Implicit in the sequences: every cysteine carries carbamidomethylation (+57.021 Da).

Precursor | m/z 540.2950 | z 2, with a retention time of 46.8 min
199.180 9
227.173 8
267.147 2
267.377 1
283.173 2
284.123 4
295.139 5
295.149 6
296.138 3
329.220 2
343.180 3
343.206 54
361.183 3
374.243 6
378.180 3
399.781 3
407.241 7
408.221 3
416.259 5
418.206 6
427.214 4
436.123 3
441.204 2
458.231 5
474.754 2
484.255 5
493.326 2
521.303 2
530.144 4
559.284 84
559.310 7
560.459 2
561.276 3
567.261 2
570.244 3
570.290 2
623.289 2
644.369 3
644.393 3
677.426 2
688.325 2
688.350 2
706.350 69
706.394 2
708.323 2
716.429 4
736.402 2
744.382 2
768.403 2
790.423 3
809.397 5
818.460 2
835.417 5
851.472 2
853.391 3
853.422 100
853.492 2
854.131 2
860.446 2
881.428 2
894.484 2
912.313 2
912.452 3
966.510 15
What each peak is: a2 = 199.180 | b2 = 227.173 | internal-DPA = 284.123 | y3 = 343.206 | b3 = 374.243 | y7-H2O^2 = 418.206 | y7^2 = 427.214 | y4-NH3 = 441.204 | y4 = 458.231 | y8-H2O^2 = 474.754 | b4 = 521.303 | y5 = 559.284 | y6-H2O = 688.350 | y6 = 706.350 | y7-H2O = 835.417 | y7 = 853.422 | y8 = 966.510
Peptide: LLFFTDPAR, 99%
Chemical formula: C52H78N12O13
Error: -5.3 ppm
Share of listed intensity explained: 74%
Protein: Thiamine monophosphate synthase TenI (CCNA_03862, A0A0H3CDD5)
Protein positions: 30-38
Organism: Caulobacter vibrioides
Order taken from the database: P7-R9

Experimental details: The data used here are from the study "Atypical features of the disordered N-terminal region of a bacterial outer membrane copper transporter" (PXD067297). The sample was taken from Caulobacter vibrioides NA1000. Experimental condition: strain: NA1000; medium: PYE. Proteolysis was carried out with trypsin. What were the spectra measured on? timsTOF Pro.